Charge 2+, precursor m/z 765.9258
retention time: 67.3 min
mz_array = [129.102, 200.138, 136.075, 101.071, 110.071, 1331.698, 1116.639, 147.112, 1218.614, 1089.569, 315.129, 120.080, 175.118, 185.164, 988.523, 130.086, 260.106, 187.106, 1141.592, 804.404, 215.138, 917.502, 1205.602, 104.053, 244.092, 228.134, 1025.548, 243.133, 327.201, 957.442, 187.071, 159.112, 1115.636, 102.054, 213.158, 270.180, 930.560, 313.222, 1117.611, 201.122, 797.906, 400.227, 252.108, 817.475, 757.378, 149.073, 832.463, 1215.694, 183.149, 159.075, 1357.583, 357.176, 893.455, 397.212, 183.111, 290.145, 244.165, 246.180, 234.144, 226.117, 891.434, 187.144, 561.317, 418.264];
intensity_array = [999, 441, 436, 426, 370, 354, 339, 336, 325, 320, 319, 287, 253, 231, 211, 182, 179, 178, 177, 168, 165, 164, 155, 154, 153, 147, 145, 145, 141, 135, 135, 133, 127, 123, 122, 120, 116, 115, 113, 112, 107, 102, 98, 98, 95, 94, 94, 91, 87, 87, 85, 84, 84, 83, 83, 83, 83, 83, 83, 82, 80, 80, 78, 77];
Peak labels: 102.054 [imm. E], 129.102 [y1-18], 130.086 [y1-17], 147.112 [y1], 183.111 [b2-17], 200.138 [b2], 201.122 [y2-17], 313.222 [b3], 357.176 [int. INE], 561.317 [y5], 804.404 [y7], 988.523 [y9], 1089.569 [y10], 1218.614 [y11], 1331.698 [y12]
Ranking:
* AKIETAINELETAK (99%)
Modifications: none; Molecular formula: C66H115N17O24; Mass error: +4.5 ppm; Matched intensity: 35%; Bond coverage: 7 of 13; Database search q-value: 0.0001; Protein: Chaperone protein DnaK (dnaK, O34241); Protein positions: 562-575; Organism: Vibrio cholerae; Order taken from the database: A1-K2, A6-I7, N8-E9, L10-A13

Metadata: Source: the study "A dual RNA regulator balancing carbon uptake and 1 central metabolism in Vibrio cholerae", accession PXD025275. The specimen is from Vibrio cholerae O1 biovar El Tor str. N16961. The sample: material: cell lysate immunoprecipitate; genotype: wild type with SPA-tagged vcdP over-expression plasmid; treatment: anti-FLAG pull-down; medium: LB; time: mid-log phase. The protease used was trypsin. Setup: Q Exactive Plus, HCD.